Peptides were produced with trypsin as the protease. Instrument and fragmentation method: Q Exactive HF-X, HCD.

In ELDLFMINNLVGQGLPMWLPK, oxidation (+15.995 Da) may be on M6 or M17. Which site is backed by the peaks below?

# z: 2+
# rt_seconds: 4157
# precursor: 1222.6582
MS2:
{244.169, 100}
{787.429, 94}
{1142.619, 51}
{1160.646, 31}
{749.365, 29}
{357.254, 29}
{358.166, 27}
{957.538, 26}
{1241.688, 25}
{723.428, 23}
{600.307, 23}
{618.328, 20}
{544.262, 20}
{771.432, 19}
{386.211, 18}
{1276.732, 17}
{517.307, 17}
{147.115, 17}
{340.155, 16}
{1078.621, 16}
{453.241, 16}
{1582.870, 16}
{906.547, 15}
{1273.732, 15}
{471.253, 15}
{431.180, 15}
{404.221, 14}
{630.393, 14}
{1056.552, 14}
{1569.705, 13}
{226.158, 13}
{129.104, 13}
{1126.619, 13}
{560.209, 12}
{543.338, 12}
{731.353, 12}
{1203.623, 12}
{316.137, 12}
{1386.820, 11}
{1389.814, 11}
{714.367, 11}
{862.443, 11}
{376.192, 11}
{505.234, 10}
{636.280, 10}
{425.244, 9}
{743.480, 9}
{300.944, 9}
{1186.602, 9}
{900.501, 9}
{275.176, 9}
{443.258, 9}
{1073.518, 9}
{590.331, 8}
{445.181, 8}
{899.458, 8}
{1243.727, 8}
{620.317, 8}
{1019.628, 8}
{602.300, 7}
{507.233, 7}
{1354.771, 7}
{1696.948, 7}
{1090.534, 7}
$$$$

The modified site is M17, giving ELDLFMINNLVGQGLPM[Oxidation]WLPK. Judged by b6 at 749.365, y6 at 787.429 and y10 at 1142.619, the fit is to M17 and not to M6.

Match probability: 0.99
Fragment matches: 129.104 = y1-H2O, 147.115 = y1, 226.158 = y2-H2O, 244.169 = y2, 340.155 = b3-H2O, 357.254 = y3, 358.166 = b3, 376.192 = int(DLF), 431.180 = int(PM[Oxidation]W), 443.258 = a4, 453.241 = b4-H2O, 471.253 = b4, 507.233 = int(DLFM), 543.338 = y4, 590.331 = a5, 600.307 = b5-H2O, 618.328 = b5, 723.428 = y6-CH4SO, 731.353 = b6-H2O, 749.365 = b6, 787.429 = y6, 862.443 = b7, 957.538 = y8, 1073.518 = b9-NH3, 1078.621 = y10-CH4SO, 1090.534 = b9, 1142.619 = y10, 1186.602 = b10-NH3, 1203.623 = b10, 1241.688 = y11, 1354.771 = y12, 1582.870 = y14